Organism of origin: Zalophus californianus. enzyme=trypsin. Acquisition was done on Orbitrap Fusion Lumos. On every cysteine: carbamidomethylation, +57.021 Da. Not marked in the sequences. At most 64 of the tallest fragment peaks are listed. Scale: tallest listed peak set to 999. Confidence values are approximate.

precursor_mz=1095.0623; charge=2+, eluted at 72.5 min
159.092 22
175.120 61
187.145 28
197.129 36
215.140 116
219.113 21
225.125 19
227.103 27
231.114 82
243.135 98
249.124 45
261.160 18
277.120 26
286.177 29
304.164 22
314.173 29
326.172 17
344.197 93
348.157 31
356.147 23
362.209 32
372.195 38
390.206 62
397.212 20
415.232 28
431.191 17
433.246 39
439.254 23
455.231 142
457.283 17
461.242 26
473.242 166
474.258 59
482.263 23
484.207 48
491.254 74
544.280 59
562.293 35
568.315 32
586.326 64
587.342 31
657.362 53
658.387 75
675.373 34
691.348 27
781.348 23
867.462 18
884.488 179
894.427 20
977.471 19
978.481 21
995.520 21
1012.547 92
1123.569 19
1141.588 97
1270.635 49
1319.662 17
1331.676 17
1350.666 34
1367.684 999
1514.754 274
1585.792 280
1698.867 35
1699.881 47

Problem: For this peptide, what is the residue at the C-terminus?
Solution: R, that is, arginine.

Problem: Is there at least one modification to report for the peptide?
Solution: Negative.

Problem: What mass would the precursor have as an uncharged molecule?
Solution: Subtract 1.00728 from the m/z and multiply the result by 2: 2188.110 Da.

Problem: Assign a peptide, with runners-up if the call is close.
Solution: EIFTIAFPEEQPEALAVER (near certain, 99%)

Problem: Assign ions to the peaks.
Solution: {"y1": 175.120, "a2": 215.140, "AF internal": 219.113, "b2-H2O": 225.125, "PE internal": 227.103, "FT-H2O internal": 231.114, "b2": 243.135, "FT internal": 249.124, "IF internal": 261.160, "TIA internal": 286.177, "y2": 304.164, "EAL internal": 314.173, "PEE internal": 356.147, "a3": 362.209, "b3-H2O": 372.195, "b3": 390.206, "FTIA internal": 433.246, "b4-H2O": 473.242, "PEALA internal": 482.263, "PEEQ internal": 484.207, "b4": 491.254, "y10-H2O++": 562.293, "b5-H2O": 586.326, "b6-H2O": 657.362, "y6": 658.387, "b6": 675.373, "y8-NH3": 867.462, "y8": 884.488, "y9-NH3": 995.520, "y9": 1012.547, "y10-H2O": 1123.569, "y10": 1141.588, "y11": 1270.635, "y12-NH3": 1350.666, "y12": 1367.684, "y13": 1514.754, "y14": 1585.792, "y15": 1698.867, "y15 isotope": 1699.881}